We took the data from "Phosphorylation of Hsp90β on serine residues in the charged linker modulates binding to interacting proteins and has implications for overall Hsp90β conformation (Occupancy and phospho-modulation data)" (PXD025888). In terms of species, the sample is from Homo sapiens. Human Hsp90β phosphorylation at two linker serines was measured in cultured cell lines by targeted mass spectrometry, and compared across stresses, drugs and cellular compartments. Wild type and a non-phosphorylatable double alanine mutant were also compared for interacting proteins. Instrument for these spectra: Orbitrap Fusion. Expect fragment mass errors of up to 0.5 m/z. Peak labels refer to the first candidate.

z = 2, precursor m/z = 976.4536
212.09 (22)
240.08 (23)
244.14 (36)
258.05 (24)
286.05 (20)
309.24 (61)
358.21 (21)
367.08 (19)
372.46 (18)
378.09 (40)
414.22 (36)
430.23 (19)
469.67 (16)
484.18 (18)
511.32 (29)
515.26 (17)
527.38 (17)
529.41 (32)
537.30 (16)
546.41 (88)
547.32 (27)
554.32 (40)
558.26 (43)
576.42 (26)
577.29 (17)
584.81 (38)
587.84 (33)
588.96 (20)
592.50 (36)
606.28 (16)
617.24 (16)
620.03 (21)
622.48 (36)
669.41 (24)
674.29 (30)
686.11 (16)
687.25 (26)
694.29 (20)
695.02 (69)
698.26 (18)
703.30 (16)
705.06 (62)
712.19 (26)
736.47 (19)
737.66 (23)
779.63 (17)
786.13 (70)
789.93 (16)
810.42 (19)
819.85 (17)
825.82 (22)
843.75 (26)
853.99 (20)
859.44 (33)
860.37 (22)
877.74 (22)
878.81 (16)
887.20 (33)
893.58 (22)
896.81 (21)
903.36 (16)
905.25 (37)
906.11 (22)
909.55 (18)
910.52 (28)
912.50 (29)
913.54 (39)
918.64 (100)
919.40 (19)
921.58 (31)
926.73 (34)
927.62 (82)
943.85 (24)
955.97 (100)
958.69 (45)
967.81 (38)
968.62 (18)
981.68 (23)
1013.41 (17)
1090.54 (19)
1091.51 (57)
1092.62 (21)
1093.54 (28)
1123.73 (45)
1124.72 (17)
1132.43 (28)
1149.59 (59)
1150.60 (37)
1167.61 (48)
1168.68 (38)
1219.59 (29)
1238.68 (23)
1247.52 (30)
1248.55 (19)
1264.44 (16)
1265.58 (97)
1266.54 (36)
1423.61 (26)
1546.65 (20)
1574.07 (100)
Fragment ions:
212.09	y(2)
309.24	y(3)
674.29	y(6)
810.42	y(7)
1265.58	y(11)
1423.61	y(13)
286.05	b(3)
414.22	b(4)
529.41	b(5)
687.25	b(7)
1013.41	b(10)
576.42	y(6)-H3PO4
1167.61	y(11)-H3PO4
1238.68	y(12)-H3PO4
620.03	y(12)-H3PO4++
511.32	b(5)-H2O
669.41	b(7)-H2O
258.05	a(3)
927.62	precursor-H3PO4++
967.81	precursor-H2O++
1266.54	y(11) iso1
Possible sequences:
- VGEQDSAPTQEK[Label:13C(6)15N(2)]PTS[Phospho]PGK[Label:13C(6)15N(2)] - 0.95
Mods: a heavy SILAC label on K12, phosphorylation on S15 and a heavy SILAC label on K18
Molecular formula: C65[13C]12H127N18[15N]4O34P
Explained intensity: 23%
Bonds covered: 9 of 17
Organism: Homo sapiens
Neutral mass: 1950.893 Da
Stretches of unproven order: V1-E3, S6-A7, P8-Q10, P13-S15, G17-K18